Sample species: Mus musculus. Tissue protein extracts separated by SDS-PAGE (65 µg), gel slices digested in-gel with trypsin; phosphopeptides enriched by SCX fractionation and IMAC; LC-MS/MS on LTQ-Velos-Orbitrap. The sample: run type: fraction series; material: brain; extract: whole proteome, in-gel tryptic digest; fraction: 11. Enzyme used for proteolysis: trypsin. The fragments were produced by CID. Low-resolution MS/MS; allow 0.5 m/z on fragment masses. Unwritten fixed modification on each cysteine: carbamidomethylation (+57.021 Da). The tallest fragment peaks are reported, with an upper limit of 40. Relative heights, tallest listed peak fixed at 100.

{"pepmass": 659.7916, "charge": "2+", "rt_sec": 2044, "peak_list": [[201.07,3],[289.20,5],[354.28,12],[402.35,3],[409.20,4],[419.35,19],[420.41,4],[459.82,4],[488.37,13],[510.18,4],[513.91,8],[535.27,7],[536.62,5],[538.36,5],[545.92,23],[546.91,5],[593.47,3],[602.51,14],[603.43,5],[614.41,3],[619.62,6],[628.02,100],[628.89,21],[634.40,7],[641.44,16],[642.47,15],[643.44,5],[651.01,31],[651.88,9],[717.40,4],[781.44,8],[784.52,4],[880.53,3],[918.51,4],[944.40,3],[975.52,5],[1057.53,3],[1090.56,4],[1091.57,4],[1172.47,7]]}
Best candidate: DIDGHM[+15.9949]VCLDK (0.99)
Theoretical neutral mass: 1317.5693 Da
Precursor error: -0.5 ppm
Explained intensity: 35%
Bond coverage: 10 of 10
Protein match: Phospholipid hydroperoxide glutathione peroxidase GPX4 (Gpx4, O70325)
Position in protein: 48-58
Interpreted peaks:
651.01  prec-H2O 2+
545.92  y9 2+
602.51  y10 2+
488.37  y8 2+
781.44  y6
535.27  y4
634.40  y5
1172.47  b10
538.36  b5
975.52  y8
1090.56  y9
918.51  y7
784.52  b7
459.82  y7 2+
1057.53  b9
944.40  b8